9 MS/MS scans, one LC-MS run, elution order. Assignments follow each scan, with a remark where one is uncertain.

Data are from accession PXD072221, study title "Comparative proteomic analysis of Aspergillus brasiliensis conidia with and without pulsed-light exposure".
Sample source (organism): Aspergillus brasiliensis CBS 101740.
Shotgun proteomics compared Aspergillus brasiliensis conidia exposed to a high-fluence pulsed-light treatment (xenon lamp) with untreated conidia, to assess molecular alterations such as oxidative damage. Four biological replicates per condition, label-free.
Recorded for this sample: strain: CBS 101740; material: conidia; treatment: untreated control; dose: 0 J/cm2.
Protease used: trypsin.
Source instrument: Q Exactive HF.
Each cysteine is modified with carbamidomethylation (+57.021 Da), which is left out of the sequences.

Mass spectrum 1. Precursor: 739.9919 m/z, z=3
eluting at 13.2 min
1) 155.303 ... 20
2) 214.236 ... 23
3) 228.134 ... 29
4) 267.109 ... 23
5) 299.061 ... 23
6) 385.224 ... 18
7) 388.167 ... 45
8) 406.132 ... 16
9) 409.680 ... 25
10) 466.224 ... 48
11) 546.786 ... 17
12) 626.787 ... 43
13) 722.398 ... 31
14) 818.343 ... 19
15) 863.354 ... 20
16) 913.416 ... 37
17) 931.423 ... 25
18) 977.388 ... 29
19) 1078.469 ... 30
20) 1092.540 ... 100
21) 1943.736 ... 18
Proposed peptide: EHHSQAQLFYNSM[Oxidation]SEHEK
Estimated confidence: 0.90
Explained peaks: 863.35 (y7+); 977.39 (y8+); 267.11 (b2+); 818.34 (b7+); 409.68 (b7++); 931.42 (b8+); 466.22 (b8++); 913.42 (b8-H2O+)

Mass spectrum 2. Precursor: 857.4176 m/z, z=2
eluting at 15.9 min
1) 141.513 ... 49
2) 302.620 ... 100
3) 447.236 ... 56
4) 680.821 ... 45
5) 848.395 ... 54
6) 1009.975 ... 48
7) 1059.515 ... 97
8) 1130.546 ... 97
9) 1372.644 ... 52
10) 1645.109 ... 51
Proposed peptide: QAAANQANQLQENASR
Estimated confidence: 0.90
Explained peaks: 447.24 (y4+); 1059.52 (y9+); 1130.55 (y10+); 1372.64 (y12+); 848.40 (p-H2O++)

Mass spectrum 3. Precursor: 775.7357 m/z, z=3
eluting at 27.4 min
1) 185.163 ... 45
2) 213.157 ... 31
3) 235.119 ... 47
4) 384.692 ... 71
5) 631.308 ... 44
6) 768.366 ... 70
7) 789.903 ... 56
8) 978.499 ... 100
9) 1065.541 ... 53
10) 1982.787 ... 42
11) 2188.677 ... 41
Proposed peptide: LVTPHAEPTTNVSPIHAEQQR
Estimated confidence: 0.90
Explained peaks: 631.31 (y5+); 768.37 (y6+); 978.50 (y8+); 1065.54 (y9+); 213.16 (b2+); 185.16 (a2+)

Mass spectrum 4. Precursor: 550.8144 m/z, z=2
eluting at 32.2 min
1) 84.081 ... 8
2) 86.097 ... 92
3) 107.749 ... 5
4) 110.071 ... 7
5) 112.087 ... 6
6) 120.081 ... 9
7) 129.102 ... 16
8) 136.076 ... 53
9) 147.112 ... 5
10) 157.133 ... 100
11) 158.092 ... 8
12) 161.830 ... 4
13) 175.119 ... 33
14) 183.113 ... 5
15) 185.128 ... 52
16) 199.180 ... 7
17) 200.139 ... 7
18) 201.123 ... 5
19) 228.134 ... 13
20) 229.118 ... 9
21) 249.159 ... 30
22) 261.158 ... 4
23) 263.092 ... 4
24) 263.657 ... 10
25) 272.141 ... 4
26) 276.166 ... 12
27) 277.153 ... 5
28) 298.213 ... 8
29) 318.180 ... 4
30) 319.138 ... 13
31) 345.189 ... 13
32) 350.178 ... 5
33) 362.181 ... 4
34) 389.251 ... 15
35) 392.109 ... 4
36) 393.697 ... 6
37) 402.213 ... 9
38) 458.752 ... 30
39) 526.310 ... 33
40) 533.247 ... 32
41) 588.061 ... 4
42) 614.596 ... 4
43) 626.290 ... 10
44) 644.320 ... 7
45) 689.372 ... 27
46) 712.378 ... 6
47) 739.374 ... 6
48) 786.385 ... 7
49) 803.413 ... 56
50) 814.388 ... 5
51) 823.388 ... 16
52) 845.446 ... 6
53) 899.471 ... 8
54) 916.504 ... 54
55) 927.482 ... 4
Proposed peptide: AILNYHLTR
Estimated confidence: 0.99
Explained peaks: 175.12 (y1+); 276.17 (y2+); 389.25 (y3+); 526.31 (y4+); 263.66 (y4++); 689.37 (y5+); 345.19 (y5++); 803.41 (y6+); 402.21 (y6++); 916.50 (y7+); 458.75 (y7++); 185.13 (b2+); 298.21 (b3+); 712.38 (b6+); 158.09 (y1-NH3+); 786.39 (y6-NH3+); 393.70 (y6-NH3++); 899.47 (y7-NH3+); 157.13 (a2+); 200.14 (int. LN-CO); 228.13 (int. LN); 86.10 (imm. L/I); 110.07 (imm. H); 112.09 (imm. R-NH3); 136.08 (imm. Y)

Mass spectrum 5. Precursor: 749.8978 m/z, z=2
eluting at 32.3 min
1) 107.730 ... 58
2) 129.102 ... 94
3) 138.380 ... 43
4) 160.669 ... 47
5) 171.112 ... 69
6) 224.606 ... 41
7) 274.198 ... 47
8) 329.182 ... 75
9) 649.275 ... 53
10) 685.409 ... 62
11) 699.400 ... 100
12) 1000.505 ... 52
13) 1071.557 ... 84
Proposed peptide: AVSAVAWDPEKPTK
Estimated confidence: 0.90
Explained peaks: 699.40 (y6+); 1000.51 (y8+); 171.11 (b2+); 329.18 (b4+); 129.10 (y1-H2O+)

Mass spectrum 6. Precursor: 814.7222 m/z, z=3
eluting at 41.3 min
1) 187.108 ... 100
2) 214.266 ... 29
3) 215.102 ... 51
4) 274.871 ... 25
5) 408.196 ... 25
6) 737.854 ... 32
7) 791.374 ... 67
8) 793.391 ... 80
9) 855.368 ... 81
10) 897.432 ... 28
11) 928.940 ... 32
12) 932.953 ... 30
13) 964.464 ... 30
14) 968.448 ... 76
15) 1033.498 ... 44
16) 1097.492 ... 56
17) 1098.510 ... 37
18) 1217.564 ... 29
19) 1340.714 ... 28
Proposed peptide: DVGDKAGSVTDTAKEITTGGMNM[Oxidation]K
Estimated confidence: 0.65
Alternatives: DVGDKAGSVTDTAKEITTGGM[Oxidation]NMK (prob. 0.25)
Too few site-determining ions to place the modification firmly.
Explained peaks (first sequence): 408.20 (y3+); 855.37 (y8+); 968.45 (y9+); 1097.49 (y10+); 928.94 (y18++); 964.46 (y19++); 215.10 (b2+); 1217.56 (b13+); 737.85 (b15++); 791.37 (y8-CH4SO+); 1033.50 (y10-CH4SO+); 187.11 (a2+); 793.39 (p-CH4SO+++)

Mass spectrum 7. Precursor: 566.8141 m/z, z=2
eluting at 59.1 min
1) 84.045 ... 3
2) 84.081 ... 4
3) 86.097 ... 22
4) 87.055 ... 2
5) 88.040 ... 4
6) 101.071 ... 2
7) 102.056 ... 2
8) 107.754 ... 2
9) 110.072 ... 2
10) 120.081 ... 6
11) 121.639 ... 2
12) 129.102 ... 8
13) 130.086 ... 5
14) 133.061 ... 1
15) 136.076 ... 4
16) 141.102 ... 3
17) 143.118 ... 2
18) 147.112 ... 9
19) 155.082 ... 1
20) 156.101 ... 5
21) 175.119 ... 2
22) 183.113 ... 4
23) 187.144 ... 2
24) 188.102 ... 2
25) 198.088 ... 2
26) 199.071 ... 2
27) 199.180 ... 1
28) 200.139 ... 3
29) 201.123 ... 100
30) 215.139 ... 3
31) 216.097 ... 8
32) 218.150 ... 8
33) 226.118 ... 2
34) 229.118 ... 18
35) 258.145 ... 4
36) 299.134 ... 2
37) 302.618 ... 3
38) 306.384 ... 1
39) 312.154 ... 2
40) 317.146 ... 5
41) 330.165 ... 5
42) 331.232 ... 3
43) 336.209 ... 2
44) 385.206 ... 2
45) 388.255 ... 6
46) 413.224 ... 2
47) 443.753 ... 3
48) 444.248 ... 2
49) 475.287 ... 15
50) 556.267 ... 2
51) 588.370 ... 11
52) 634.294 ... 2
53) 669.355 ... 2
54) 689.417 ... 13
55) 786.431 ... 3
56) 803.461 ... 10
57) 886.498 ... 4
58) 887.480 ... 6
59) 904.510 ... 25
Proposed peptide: DITNTLSGLAK
Estimated confidence: 0.99
Explained peaks: 147.11 (y1+); 218.15 (y2+); 331.23 (y3+); 388.26 (y4+); 475.29 (y5+); 588.37 (y6+); 689.42 (y7+); 803.46 (y8+); 904.51 (y9+); 229.12 (b2+); 330.17 (b3+); 129.10 (y1-H2O+); 130.09 (y1-NH3+); 200.14 (y2-H2O+); 336.21 (y7-H2O++); 786.43 (y8-NH3+); 886.50 (y9-H2O+); 887.48 (y9-NH3+); 443.75 (y9-H2O++); 444.25 (y9-NH3++); 312.15 (b3-H2O+); 88.04 (a1+); 201.12 (a2+); 187.14 (int. IT-CO); 188.10 (int. TN-CO); 198.09 (int. TN-H2O); 215.14 (int. IT); 216.10 (int. TN); 258.15 (int. LSG); 299.13 (int. TNT-H2O); 317.15 (int. TNT); 84.08 (imm. K-NH3); 86.10 (imm. L/I); 87.06 (imm. N)

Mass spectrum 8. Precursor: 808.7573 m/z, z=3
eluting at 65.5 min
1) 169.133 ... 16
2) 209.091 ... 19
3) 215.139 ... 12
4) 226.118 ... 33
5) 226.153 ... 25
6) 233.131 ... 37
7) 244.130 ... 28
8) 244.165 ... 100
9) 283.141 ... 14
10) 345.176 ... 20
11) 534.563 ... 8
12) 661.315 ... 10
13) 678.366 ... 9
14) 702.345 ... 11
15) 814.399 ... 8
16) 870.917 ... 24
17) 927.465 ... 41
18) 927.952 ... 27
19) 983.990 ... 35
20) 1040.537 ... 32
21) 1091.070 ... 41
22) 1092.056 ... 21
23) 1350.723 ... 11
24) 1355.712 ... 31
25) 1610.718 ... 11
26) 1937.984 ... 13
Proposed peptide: DKTLIIWNLTRDEQAYGYPK
Estimated confidence: 0.90
Explained peaks: 244.17 (y2+); 870.92 (y14++); 927.47 (y15++); 983.99 (y16++); 1040.54 (y17++); 244.13 (b2+); 345.18 (b3+); 1091.07 (b18++); 226.15 (y2-H2O+); 226.12 (b2-H2O+); 215.14 (int. TL)

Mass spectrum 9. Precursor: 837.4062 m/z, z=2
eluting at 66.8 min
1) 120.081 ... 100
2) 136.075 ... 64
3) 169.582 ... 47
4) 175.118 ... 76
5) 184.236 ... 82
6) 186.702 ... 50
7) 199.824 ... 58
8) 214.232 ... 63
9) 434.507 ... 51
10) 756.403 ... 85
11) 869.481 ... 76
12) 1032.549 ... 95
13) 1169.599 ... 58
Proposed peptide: NFQDHYLTFSVFR
Estimated confidence: 0.90
Explained peaks: 175.12 (y1+); 756.40 (y6+); 869.48 (y7+); 1032.55 (y8+); 1169.60 (y9+); 120.08 (imm. F); 136.08 (imm. Y)